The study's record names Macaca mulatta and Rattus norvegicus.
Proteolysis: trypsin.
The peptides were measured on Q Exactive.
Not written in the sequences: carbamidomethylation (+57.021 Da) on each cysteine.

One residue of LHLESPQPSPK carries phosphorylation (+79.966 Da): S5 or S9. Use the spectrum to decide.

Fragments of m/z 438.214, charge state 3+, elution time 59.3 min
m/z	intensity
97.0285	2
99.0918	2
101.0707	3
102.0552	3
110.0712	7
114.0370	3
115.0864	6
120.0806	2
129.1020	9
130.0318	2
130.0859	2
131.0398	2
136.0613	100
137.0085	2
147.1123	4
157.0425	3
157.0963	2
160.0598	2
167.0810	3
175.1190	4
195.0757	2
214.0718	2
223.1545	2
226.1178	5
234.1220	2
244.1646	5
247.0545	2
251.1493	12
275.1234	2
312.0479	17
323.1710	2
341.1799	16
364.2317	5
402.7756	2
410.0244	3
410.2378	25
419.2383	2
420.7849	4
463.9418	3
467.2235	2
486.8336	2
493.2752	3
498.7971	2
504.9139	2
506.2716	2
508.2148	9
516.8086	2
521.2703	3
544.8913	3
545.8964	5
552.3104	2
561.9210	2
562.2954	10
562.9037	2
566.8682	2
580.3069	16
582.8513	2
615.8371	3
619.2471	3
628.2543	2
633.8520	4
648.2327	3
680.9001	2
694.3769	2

Answer: S9 (LHLESPQPS[+79.9663]PK). The signal assigned to y4 at 508.2148 and b5 at 580.3069 is compatible with S9 and not with S5.

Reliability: 0.99
Assigned peaks:
101.0707	imm. Q
102.0552	imm. E
110.0712	imm. H
129.1020	y1-H2O
130.0859	y1-NH3
147.1123	y1
157.0963	y3-H3PO4++
223.1545	a2
244.1646	y2
251.1493	b2
323.1710	int PQP
364.2317	b3
410.2378	y4-H3PO4
467.2235	int HLES
493.2752	b4
508.2148	y4
552.3104	a5
562.2954	b5-H2O
580.3069	b5
619.2471	y5-NH3